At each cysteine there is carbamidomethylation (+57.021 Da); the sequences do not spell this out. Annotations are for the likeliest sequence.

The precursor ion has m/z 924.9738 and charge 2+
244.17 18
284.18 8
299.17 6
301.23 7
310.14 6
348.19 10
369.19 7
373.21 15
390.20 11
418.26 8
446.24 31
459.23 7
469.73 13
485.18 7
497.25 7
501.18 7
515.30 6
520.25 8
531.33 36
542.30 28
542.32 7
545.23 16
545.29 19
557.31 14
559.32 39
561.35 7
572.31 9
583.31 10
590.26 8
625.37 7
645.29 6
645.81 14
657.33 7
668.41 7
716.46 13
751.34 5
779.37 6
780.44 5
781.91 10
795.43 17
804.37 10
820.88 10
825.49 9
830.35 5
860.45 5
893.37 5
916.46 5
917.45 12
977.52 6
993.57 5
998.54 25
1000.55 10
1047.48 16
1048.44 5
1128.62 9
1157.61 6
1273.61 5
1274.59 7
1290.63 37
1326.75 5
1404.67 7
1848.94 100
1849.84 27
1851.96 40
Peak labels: y2 +PK at 244.17; y3 +E at 373.21; y5 +TA at 545.29; y12 at 1290.63; y12++ at 645.81; b4 at 446.24; b5 +L at 559.32; y12-NH3 at 1273.61; b5-NH3 at 542.30; a5 at 531.33; precursor-NH3++ at 916.46; precursor at 1848.94; LGQ internal at 299.17
Best candidate: FLGQLPDDSIAFTAEPK - 90%
PTMs: none | Mass error: +1.4 ppm | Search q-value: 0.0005 | Protein: DNA ligase (ligA, Q57C89) | Location: 112-128 | Taxon: Brucella abortus | Neutral mass: 1847.933 Da | Order not shown by the fragments: F1-Q4, P6-F12, T13-A14, P16-K17

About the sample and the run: Source organism: Brucella abortus. Protease: trypsin. Acquisition instrument: timsTOF Pro.